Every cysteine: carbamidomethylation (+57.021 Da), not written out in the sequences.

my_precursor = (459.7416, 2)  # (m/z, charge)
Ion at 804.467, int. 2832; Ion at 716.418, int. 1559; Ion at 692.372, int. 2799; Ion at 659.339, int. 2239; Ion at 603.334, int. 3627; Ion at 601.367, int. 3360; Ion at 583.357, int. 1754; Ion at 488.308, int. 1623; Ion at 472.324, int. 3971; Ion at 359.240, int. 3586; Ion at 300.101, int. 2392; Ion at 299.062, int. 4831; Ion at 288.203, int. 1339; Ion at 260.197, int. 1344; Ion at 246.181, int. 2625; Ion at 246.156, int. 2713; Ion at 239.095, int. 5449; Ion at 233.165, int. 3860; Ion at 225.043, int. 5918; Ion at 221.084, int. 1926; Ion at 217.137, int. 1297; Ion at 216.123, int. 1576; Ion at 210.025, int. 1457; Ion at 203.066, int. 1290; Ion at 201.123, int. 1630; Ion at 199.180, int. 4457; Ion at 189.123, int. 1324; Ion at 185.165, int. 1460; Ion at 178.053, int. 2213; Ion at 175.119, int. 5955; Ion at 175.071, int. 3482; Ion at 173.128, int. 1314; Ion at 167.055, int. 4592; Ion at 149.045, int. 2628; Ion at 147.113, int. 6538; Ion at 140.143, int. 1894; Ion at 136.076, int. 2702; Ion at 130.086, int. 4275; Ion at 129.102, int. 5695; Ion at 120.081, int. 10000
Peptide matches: {"EGMELLAR": "98%"}
Error: +5.0 ppm
Intensity explained: 19%
Cleavages seen: 5 of 7
Source protein: Rab3 GTPase-activating protein non-catalytic subunit (RAB3GAP2, Q9H2M9)
Position in protein: 1323-1330
Protein's organism: Homo sapiens
Residues the ladder does not order: E1-M3
Peak identities: 175.119 (y1) | 246.156 (y2) | 300.101 (b3-H2O) | 359.240 (y3) | 472.324 (y4) | 583.357 (y5-H2O) | 601.367 (y5)

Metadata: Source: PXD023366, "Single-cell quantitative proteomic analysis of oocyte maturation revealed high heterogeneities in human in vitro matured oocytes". Species: Homo sapiens. The peptides come from proteins digested with trypsin. Fragment spectra were generated by HCD and measured on Q Exactive HF.